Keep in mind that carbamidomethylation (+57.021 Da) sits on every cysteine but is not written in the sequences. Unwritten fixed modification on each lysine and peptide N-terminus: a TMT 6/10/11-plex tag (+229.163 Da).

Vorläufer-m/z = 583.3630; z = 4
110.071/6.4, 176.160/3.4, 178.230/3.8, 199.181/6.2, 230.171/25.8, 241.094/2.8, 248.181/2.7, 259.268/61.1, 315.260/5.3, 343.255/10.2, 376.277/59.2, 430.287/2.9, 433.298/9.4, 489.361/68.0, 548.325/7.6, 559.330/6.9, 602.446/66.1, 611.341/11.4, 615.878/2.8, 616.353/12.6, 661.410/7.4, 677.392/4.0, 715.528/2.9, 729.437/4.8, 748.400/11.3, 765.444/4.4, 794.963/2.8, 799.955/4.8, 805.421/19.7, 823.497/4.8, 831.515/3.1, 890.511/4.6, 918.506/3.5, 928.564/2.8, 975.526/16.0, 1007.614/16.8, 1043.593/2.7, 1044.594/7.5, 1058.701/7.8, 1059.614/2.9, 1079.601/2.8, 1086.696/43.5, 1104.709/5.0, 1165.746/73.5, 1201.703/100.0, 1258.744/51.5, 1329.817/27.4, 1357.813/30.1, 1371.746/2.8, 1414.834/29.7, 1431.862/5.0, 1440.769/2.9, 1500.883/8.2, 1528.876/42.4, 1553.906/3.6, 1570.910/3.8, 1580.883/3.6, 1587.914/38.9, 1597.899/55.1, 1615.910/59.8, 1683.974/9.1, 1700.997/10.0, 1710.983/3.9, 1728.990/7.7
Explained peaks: intact tag 230.17 | a1 315.26 | b1 343.26 | y1 376.28 | b2 430.29 | y2 489.36 | b3 559.33 | y3 602.45 | b4 616.35 | y4 715.53 | b5 729.44 | a6 1058.70 | b6 1086.70 | b8 1258.74 | a9 1329.82 | b9 1357.81 | b10 1414.83 | a11 1500.88 | b11 1528.88 | a12 1587.91 | b12-H2O 1597.90 | b12 1615.91 | a13 1701.00 | b13-H2O 1710.98 | b13 1728.99
Peptide: LSEGIKN(+0.98)GVGNSILIK (confidence 0.95)
Modified residues: deamidation on N7; Molecular formula: C96[13C]12H187N22[15N]3O30; Error: +1.7 ppm; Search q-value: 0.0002; Protein's organism: Bacillus subtilis

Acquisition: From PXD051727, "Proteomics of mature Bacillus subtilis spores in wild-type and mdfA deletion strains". The sample material stems from Bacillus subtilis PY79. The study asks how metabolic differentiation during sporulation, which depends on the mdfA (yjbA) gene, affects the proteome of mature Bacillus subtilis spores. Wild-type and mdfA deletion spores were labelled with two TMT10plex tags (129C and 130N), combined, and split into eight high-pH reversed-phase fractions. The peptides come from proteins digested with trypsin. The measurements were made on Orbitrap Fusion.